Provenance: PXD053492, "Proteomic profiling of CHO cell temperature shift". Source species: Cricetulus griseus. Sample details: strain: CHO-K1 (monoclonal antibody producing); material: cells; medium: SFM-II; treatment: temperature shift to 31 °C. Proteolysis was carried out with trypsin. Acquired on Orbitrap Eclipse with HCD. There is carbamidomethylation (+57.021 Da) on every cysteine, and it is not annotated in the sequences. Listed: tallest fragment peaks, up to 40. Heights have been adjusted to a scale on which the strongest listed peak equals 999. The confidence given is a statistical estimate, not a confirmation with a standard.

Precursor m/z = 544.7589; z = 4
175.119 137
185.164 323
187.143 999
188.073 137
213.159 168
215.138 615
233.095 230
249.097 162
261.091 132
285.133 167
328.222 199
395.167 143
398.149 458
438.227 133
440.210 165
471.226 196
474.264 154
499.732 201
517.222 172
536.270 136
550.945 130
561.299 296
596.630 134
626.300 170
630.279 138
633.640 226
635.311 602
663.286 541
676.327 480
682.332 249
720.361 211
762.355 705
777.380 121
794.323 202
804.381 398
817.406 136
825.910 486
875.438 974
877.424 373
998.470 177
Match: MEQHPNGIGTLGHQDSPTTR (prob. 99%)
Modifications: none
Chemical formula: C89H142N30O32S
Cleavages seen: 15 of 19
Protein match: tRNA (uracil-5-)-methyltransferase homolog A (Trmt2a, G3HEQ2)
Taxon: Cricetulus griseus
Order not shown by the fragments: G9-L11, P17-T19
Assigned peaks: {"y1": 175.119, "y4": 474.264, "y5": 561.299, "y6": 676.327, "y7": 804.381, "y8^2": 471.226, "y9": 998.470, "y9^2": 499.732, "y12^2": 635.311, "y14^2": 720.361, "y15^2": 777.380, "y16^2": 825.910, "y16^3": 550.945, "y17^3": 596.630, "y19^3": 682.332, "b2": 261.091, "b7": 794.323, "y12-H2O^2": 626.300, "y16-NH3^2": 817.406, "a2": 233.095, "internal-EQH": 395.167}
Likely also present: TLLVNCQNK/2 at m/z 545.29, with b2 215.138, b3 328.222, y5 663.286, y6 762.355, y7 875.438